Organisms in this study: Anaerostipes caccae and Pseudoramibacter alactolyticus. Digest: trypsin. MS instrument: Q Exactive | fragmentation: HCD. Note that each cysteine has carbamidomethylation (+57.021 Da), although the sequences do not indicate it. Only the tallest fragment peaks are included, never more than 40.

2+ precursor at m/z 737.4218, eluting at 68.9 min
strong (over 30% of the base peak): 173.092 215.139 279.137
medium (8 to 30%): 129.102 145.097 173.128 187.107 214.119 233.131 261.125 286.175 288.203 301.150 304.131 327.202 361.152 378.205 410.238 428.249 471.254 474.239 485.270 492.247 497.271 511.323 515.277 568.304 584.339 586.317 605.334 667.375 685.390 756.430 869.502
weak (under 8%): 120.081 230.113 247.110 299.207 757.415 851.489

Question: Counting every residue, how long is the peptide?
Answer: 16 amino acid residues.

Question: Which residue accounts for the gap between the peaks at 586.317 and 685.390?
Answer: The observed gap, 99.073, agrees with the residue mass of valine (V), 99.068.

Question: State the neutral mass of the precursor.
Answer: Neutral mass: 1472.829 Da; formula: (m/z − 1.00728) × 2.

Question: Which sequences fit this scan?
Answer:
1. TALTGAAVAILGGVM(ox)L (prob. 99%)

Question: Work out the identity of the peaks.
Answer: 145.097 a2, 173.092 b2, 214.119 int. GGV, 215.139 y2-CH4SO, 230.113 int. TGA, 247.110 int. VM(ox), 261.125 y2-H2O, 279.137 y2, 286.175 b3, 301.150 int. TGAA, 304.131 int. GVM(ox), 327.202 int. LGGV, 361.152 int. GGVM(ox), 378.205 y3, 428.249 y5-CH4SO, 492.247 y5, 497.271 b6-H2O, 515.277 b6, 568.304 b7-H2O, 586.317 b7, 605.334 y6, 667.375 b8-H2O, 685.390 b8, 756.430 b9, 851.489 b10-H2O, 869.502 b10

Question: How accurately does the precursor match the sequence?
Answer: The computed m/z is 737.4209; the error is therefore +1.2 ppm.